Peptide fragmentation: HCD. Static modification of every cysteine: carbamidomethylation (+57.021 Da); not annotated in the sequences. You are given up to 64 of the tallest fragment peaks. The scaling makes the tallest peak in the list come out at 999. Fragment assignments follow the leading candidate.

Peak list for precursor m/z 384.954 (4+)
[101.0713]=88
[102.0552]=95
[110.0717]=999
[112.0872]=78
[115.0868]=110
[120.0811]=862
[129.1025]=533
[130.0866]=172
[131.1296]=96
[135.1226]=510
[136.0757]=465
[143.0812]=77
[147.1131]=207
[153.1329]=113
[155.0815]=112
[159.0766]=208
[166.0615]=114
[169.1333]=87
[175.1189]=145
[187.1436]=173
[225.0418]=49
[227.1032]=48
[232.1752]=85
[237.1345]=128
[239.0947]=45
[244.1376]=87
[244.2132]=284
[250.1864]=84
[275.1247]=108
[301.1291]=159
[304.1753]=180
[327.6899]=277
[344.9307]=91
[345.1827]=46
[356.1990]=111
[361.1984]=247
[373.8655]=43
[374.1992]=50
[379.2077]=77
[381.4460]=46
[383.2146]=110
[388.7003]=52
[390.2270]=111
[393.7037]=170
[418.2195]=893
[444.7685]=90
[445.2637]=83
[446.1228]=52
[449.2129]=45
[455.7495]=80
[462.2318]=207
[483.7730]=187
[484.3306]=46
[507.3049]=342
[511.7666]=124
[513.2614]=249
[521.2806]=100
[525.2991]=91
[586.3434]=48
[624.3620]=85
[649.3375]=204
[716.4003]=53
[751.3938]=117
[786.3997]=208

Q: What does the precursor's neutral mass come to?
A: The expression (m/z − 1.00728) × 4 evaluates to 1535.787 Da.

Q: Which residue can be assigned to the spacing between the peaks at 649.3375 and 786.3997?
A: gap=137.0622; residue=histidine (H); residue mass=137.0589

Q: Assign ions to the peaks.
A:
H immonium 110.0717
b4 418.2195
F immonium 120.0811
b3 361.1984
y6 786.3997
y7²⁺ 462.2318
y5 649.3375
b2 304.1753
y6²⁺ 393.7037
y8²⁺ 511.7666
b7 751.3938
a4 390.2270
y4 521.2806
Q immonium 101.0713
R-NH3 immonium 112.0872
y9³⁺ 13C 374.1992
y9³⁺ 373.8655

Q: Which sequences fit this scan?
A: RFGGPVHHQAQRF
Match probability: 0.99
Other candidates: none

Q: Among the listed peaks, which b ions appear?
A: b2, b3, b4 and b7.